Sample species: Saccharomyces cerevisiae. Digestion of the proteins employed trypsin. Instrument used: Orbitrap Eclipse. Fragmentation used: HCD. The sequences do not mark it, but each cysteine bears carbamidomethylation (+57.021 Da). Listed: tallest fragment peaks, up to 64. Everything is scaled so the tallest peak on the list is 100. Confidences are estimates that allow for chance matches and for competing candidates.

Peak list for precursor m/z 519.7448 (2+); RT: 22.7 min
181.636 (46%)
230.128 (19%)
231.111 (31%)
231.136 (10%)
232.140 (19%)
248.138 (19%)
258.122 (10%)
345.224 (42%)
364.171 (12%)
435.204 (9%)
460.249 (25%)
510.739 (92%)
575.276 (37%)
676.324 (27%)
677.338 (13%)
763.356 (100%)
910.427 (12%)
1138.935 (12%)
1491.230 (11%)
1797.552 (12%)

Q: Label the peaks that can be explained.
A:
| m/z | ion |
|---|---|
| 232.14 | y2 |
| 345.22 | y3 |
| 460.25 | y4 |
| 575.28 | y5 |
| 676.32 | y6 |
| 763.36 | y7 |
| 910.43 | y8 |
| 258.12 | b2-H2O |
| 248.14 | a2 |
| 510.74 | precursor-H2O 2+ |

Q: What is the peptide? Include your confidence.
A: QFSTDDLGR
ID confidence: secure

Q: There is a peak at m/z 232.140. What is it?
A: m/z 232.140 is due to y2, that is, the last 2 residues (GR), charge 1+.